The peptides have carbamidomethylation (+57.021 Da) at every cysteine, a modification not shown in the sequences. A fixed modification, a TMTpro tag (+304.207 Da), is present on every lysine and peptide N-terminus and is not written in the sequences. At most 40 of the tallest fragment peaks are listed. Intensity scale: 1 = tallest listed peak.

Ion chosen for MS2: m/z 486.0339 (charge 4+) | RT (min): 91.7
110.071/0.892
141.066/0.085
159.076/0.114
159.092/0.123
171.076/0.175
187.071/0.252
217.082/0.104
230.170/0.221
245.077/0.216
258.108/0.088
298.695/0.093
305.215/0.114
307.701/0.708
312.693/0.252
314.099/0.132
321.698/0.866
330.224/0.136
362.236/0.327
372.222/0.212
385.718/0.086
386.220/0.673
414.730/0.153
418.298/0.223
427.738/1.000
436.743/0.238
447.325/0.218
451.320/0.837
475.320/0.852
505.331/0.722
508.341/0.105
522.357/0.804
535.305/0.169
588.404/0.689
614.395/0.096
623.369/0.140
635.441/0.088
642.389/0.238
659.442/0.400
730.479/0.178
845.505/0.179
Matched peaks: 475.320 [b2], 451.320 [y1], 522.357 [y2], 505.331 [y2-NH3], 588.404 [b3], 659.442 [b4], 362.236 [b1], 187.071 [AD internal], 447.325 [a2], 245.077 [DE internal], 845.505 [b6], 730.479 [b5], 305.215 [whole tag], 159.076 [TG internal], 217.082 [ES internal], 258.108 [AAD internal], 635.441 [y3], 141.066 [TG-H2O internal]
Call: GILAADESTGSIAK
Probability: 99%
Modifications: only the fixed ones
Monoisotopic mass: 1940.1076 Da
Error: -0.5 ppm
Intensity explained: 47%
Bonds covered: 9 of 13
Protein match: Fructose-bisphosphate aldolase A (ALDOA, P04075)
Observed mass: 1940.106 Da

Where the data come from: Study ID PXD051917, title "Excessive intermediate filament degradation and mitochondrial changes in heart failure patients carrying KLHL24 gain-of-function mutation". Source organism: Homo sapiens. Proteolysis was carried out with trypsin. The measurements used Orbitrap Exploris 480 as the mass spectrometer and HCD for fragmentation.